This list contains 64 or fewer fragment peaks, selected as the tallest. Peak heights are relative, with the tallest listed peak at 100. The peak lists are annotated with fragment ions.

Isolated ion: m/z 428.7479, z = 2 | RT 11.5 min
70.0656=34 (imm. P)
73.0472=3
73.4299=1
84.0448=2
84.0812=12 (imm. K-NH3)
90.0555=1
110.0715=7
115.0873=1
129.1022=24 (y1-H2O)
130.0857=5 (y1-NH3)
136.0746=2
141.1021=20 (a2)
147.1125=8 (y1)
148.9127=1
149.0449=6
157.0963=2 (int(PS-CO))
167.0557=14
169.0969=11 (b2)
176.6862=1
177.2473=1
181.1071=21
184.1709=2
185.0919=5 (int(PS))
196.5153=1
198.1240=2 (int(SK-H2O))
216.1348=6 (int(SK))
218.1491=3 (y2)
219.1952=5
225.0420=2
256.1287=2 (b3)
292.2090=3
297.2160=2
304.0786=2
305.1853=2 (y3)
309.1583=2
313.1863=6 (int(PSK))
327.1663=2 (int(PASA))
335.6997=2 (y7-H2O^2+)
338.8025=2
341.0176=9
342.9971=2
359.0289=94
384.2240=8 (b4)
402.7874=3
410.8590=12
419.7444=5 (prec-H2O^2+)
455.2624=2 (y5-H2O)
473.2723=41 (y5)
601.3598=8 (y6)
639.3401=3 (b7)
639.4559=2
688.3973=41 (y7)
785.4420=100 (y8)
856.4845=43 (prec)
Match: APSKPASAK (confident, 99%)
Modified residues: none; Calculated monoisotopic mass: 855.4814 Da; Error: -0.2 ppm; Intensity explained: 66%; Backbone bonds with an ion: 7 of 8; Protein: Nucleolar and coiled-body phosphoprotein 1 (NOLC1, Q14978); Organism: Homo sapiens; Residues the ladder does not order: P5-A6

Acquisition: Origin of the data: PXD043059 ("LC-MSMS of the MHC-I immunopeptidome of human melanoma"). Organism(s): Homo sapiens. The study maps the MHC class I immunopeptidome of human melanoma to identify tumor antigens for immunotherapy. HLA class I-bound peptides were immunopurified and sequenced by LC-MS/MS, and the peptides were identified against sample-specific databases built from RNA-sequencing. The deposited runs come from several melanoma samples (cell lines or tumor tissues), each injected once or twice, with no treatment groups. Tissue or cell lysis in CHAPS buffer, MHC I immunoprecipitation with W6/32 antibody beads, acid elution, C18 stage-tip peptide isolation; nanoLC-MS/MS on Orbitrap (Q Exactive HF / HF-X), positive mode, data-dependent acquisition. Sample conditions: extract: MHC class I immunoprecipitated peptides. Was there a digestion step? No, the peptides were measured without protease treatment.